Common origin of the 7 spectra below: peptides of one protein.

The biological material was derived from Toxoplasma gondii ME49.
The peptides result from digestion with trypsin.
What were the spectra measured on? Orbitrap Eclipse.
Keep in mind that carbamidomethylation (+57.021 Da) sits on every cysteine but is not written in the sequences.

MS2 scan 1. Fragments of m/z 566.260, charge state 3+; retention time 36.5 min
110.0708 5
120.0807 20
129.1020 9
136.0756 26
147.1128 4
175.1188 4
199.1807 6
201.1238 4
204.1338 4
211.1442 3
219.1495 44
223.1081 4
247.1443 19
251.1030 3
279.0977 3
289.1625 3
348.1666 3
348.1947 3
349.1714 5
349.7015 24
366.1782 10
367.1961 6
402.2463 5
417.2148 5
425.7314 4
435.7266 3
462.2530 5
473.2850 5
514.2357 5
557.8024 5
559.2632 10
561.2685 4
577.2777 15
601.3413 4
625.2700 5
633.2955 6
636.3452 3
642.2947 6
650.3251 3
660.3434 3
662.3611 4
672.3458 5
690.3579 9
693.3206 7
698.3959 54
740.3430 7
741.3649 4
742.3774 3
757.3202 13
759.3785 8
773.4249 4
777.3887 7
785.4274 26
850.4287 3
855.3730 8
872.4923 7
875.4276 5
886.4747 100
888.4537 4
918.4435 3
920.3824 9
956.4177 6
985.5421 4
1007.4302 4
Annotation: 147.1128 y1 +K; 204.1338 y2 +G; 367.1961 y3 +Y; 514.2357 y4 +M[Oxidation]; 642.2947 y5 +Q; 757.3202 y6 +D; 920.3824 y7 +Y; 1007.4302 y8 +S; 366.1782 b3 +EVH; 577.2777 b5 +PN; 690.3579 b6 +L; 777.3887 b7 +S; 129.1020 y1-H2O; 625.2700 y5-NH3; 693.3206 y6-CH4SO; 348.1666 b3-H2O; 559.2632 b5-H2O; 672.3458 b6-H2O; 759.3785 b7-H2O; 201.1238 a2; 662.3611 a6; 110.0708 immonium H; 136.0756 immonium Y
Possible peptides:
1) EVHPNLSYDQM[Oxidation]YGK	0.99
Apparently also in the isolation window: FVTSPQAGGLR/2 at m/z 566.81, with 175.1188 y1; 247.1443 b2; 348.1947 b3; 402.2463 y4; 473.2850 y5; 601.3413 y6; 698.3959 y7; 785.4274 y8; 886.4747 y9; 985.5421 y10

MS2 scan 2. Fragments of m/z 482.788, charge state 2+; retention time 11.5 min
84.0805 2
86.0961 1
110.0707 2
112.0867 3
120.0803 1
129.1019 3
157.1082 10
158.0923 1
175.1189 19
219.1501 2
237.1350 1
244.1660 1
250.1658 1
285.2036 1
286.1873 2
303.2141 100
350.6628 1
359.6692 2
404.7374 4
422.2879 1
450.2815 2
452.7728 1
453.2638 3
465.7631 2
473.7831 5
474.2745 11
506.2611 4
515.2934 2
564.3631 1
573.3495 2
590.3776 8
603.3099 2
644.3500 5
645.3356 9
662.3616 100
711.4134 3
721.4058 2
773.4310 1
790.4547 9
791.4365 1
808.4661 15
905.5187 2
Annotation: 175.1189 y1 +R; 303.2141 y2 +K; 515.2934 y4 +PD; 711.4134 y6 +PV; 808.4661 y7 +P; 404.7374 y7^2+; 450.2815 b4; 662.3616 b6 +PD; 790.4547 b7 +K; 157.1082 y1-H2O; 158.0923 y1-NH3; 285.2036 y2-H2O; 286.1873 y2-NH3; 791.4365 y7-NH3; 237.1350 b2-NH3; 644.3500 b6-H2O; 645.3356 b6-NH3; 773.4310 b7-NH3; 422.2879 a4; 473.7831 precursor-H2O^2+; 474.2745 precursor-NH3^2+; 506.2611 internal PPVPD; 84.0805 immonium K-NH3; 112.0867 immonium R-NH3
Possible peptides:
1) RPPVPDKR	0.99

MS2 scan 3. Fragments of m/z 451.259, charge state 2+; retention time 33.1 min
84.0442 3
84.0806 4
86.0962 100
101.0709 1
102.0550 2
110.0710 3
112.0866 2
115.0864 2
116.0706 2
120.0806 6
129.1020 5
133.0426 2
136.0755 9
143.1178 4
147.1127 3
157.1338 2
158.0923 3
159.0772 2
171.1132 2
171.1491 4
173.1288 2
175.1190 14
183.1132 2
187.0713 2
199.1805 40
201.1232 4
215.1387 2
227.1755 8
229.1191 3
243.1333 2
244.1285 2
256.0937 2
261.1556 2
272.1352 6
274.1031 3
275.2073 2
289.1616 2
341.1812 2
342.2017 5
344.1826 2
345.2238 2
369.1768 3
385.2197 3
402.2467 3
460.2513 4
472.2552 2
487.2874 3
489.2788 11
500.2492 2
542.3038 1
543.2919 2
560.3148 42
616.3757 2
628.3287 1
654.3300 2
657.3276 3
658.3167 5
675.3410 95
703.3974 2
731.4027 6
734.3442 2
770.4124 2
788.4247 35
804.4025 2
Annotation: 175.1190 y1 +R; 289.1616 y2 +N; 402.2467 y3 +L; 489.2788 y4 +S; 560.3148 y5 +A; 675.3410 y6 +D; 788.4247 y7 +L; 227.1755 b2 +IL; 342.2017 b3 +D; 158.0923 y1-NH3; 272.1352 y2-NH3; 385.2197 y3-NH3; 472.2552 y4-NH3; 542.3038 y5-H2O; 543.2919 y5-NH3; 657.3276 y6-H2O; 658.3167 y6-NH3; 770.4124 y7-H2O; 199.1805 a2; 159.0772 internal AS; 173.1288 internal SL-CO; 183.1132 internal SL-H2O; 187.0713 internal DA; 201.1232 internal SL; 229.1191 internal LD; 256.0937 internal DAS-H2O; 274.1031 internal DAS; 86.0962 immonium L/I; 112.0866 immonium R-NH3
Possible peptides:
1) ILDASLNR	0.99

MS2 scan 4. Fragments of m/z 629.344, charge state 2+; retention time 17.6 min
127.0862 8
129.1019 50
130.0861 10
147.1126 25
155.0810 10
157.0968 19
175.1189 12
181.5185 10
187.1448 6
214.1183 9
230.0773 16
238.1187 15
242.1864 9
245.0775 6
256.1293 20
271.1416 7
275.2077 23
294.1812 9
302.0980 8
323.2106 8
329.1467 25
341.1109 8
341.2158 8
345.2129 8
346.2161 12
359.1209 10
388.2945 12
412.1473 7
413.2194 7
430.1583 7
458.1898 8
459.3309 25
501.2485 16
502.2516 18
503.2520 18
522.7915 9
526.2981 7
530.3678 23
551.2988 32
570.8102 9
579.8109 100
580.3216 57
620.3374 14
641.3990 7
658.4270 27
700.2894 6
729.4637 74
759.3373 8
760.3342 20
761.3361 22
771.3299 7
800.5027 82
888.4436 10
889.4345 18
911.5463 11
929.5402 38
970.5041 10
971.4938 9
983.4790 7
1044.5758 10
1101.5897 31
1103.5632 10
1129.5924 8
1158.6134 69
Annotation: 147.1126 y1 +K; 275.2077 y2 +K; 388.2945 y3 +L; 459.3309 y4 +A; 530.3678 y5 +A; 658.4270 y6 +Q; 729.4637 y7 +A; 800.5027 y8 +A; 929.5402 y9 +E; 1044.5758 y10 +D; 522.7915 y10^2+; 1101.5897 y11 +G; 551.2988 y11^2+; 1158.6134 y12 +G; 579.8109 y12^2+; 157.0968 b2 +VG; 214.1183 b3 +G; 329.1467 b4 +D; 458.1898 b5 +E; 983.4790 b11; 130.0861 y1-NH3; 641.3990 y6-NH3; 911.5463 y9-H2O; 570.8102 y12-H2O^2+; 129.1019 a2; 620.3374 precursor-H2O^2+; 230.0773 internal GGD; 242.1864 internal LK; 245.0775 internal DE; 271.1416 internal AAQ; 302.0980 internal GDE; 359.1209 internal GGDE
Possible peptides:
1) VGGDEAAQAALKK	0.99

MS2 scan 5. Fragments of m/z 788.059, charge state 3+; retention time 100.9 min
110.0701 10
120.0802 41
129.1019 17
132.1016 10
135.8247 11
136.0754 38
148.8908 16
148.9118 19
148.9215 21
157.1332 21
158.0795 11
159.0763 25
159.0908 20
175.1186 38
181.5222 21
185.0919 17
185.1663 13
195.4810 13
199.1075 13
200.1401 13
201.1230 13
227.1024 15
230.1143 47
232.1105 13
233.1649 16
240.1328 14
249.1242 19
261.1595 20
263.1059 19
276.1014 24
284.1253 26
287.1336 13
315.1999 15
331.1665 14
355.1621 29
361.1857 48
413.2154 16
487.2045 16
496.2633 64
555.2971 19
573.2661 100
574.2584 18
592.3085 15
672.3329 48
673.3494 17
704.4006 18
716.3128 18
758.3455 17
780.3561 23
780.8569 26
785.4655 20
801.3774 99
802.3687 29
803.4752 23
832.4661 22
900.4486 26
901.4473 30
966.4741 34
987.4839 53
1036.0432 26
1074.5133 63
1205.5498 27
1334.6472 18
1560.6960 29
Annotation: 175.1186 y1 +R; 361.1857 y3 +GE; 573.2661 y5 +PD; 287.1336 y5^2+; 672.3329 y6 +V; 801.3774 y7 +E; 900.4486 y8 +V; 987.4839 y9 +S; 1074.5133 y10 +S; 1205.5498 y11 +M; 780.3561 y15^2+; 159.0763 b2 +SA; 230.1143 b3 +A; 704.4006 b7; 803.4752 b8 +V; 785.4655 b8-H2O; 233.1649 internal FL-CO; 249.1242 internal TF; 261.1595 internal FL; 284.1253 internal PDA; 355.1621 internal PDAA; 120.0802 immonium F; 780.8569 y15^2+ isotope; 901.4473 y8 isotope
Possible peptides:
1) SAAITFLVPDAAMSSVEVPDGER	0.99

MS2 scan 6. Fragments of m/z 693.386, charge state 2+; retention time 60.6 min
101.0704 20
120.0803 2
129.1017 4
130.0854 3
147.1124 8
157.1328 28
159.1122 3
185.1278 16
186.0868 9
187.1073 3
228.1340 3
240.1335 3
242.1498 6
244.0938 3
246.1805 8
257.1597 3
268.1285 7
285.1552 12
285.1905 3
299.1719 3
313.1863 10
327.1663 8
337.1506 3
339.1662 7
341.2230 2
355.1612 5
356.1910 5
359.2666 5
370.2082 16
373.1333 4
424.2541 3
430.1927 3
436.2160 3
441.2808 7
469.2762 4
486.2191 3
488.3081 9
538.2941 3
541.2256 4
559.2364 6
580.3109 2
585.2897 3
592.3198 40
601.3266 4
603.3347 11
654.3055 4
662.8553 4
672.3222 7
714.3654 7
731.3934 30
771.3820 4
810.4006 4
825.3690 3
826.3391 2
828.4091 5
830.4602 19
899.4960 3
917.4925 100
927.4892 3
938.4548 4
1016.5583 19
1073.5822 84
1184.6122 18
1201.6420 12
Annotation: 147.1124 y1 +K; 246.1805 y2 +V; 359.2666 y3 +L; 488.3081 y4 +E; 603.3347 y5 +D; 731.3934 y6 +Q; 830.4602 y7 +V; 917.4925 y8 +S; 1016.5583 y9 +V; 1073.5822 y10 +G; 1201.6420 y11 +Q; 601.3266 y11^2+; 185.1278 b2 +AL; 313.1863 b3 +Q; 370.2082 b4 +G; 469.2762 b5 +V; 129.1017 y1-H2O; 130.0854 y1-NH3; 714.3654 y6-NH3; 1184.6122 y11-NH3; 592.3198 y11-H2O^2+; 538.2941 b6-H2O; 157.1328 a2; 285.1905 a3; 441.2808 a5; 159.1122 internal VS-CO; 186.0868 internal QG; 187.1073 internal VS; 228.1340 internal VQ; 242.1498 internal LQ; 244.0938 internal QD; 285.1552 internal QGV; 299.1719 internal LQG; 373.1333 internal QDE; 430.1927 internal SVQD; 486.2191 internal QDEL; 101.0704 immonium Q
Possible peptides:
1) ALQGVSVQDELVK	0.99

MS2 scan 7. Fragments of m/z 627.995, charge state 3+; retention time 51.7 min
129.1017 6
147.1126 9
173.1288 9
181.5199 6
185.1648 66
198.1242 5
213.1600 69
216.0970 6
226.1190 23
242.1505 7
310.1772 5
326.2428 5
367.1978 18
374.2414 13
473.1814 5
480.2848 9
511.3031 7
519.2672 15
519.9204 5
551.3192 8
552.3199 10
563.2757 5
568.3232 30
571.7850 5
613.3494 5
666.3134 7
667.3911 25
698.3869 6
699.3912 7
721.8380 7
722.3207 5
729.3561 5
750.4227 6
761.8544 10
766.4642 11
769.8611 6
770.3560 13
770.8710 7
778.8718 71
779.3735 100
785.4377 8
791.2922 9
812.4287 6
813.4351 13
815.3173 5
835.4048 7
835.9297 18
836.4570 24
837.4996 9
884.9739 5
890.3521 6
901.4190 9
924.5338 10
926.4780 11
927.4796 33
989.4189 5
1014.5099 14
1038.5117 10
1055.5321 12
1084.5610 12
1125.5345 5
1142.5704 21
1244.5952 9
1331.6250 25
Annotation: 147.1126 y1 +K; 374.2414 y4 +GGL; 511.3031 y5 +H; 568.3232 y6 +G; 667.3911 y7 +V; 766.4642 y8 +V; 837.4996 y9 +A; 924.5338 y10 +S; 1084.5610 y11 +C; 1244.5952 y12 +C; 1331.6250 y13 +S; 666.3134 y13^2+; 778.8718 y15^2+ +PQ; 835.4048 y16^2+ +I; 213.1600 b2 +VI; 326.2428 b3 +I; 129.1017 y1-H2O; 721.8380 y14-NH3^2+; 769.8611 y15-H2O^2+; 770.3560 y15-NH3^2+; 185.1648 a2; 198.1242 internal PQ-CO; 216.0970 internal QS; 226.1190 internal PQ; 473.1814 internal PQSC; 779.3735 y15^2+ isotope
Possible peptides:
1) VIIPQSCCSAVVGHGGLK	0.99

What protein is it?
K Homology domain-containing protein (TGME49_241170, S8FAG1).

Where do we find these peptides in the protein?
SAAITFLVPDAAMSSVEVPDGER (533-555), ALQGVSVQDELVK (668-680), RPPVPDKR (899-906), EVHPNLSYDQMYGK (987-1000), VIIPQSCCSAVVGHGGLK (1001-1018), VGGDEAAQAALKK (1113-1125), ILDASLNR (1231-1238).

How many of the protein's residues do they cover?
covered=97; length=1275 residues; coverage=8%